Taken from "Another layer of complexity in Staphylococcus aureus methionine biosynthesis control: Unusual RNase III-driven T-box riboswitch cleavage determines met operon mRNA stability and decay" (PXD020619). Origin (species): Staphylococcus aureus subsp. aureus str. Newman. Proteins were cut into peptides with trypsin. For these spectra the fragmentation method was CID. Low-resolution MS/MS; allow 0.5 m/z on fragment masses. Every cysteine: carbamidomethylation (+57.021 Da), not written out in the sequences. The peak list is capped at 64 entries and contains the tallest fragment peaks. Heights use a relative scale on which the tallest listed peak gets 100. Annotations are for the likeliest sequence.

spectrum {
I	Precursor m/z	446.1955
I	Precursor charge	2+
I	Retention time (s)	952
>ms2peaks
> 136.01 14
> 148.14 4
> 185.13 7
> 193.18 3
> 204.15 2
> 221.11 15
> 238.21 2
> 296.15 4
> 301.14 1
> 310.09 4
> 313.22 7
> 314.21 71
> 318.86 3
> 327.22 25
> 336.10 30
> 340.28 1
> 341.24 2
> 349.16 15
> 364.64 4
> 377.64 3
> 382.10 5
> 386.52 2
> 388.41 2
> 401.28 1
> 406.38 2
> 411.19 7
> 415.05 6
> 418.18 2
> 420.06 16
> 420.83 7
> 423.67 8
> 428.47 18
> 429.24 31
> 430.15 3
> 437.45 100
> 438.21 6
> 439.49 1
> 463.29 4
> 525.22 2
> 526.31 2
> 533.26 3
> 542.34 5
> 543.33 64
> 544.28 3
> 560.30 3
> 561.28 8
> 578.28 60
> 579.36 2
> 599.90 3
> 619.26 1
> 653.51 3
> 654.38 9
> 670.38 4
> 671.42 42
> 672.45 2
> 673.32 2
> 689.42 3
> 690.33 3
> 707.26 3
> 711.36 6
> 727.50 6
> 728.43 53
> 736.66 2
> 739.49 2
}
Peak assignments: 185.13 = y1, 314.21 = y2, 429.24 = y3, 543.33 = y4, 671.42 = y5, 336.10 = y5++, 728.43 = y6, 221.11 = b2, 349.16 = b3, 463.29 = b4, 578.28 = b5, 707.26 = b6, 296.15 = y2-H2O, 411.19 = y3-H2O, 526.31 = y4-NH3, 654.38 = y5-NH3, 327.22 = y5-H2O++, 711.36 = y6-NH3, 560.30 = b5-H2O, 561.28 = b5-NH3, 193.18 = a2, 437.45 = prec-H2O++, 430.15 = y3 M+1, 544.28 = y4 M+1, 579.36 = b5 M+1, 672.45 = y5 M+1
Peptide candidates:
  YGQNDER[Label:13C(6)15N(4)] (confidence 99%)
Calculated monoisotopic mass: 890.3758 Da
Precursor error: +0.7 ppm
Protein: Small ribosomal subunit protein uS8 (rpsH, A6QJ78)
Protein positions: 66-72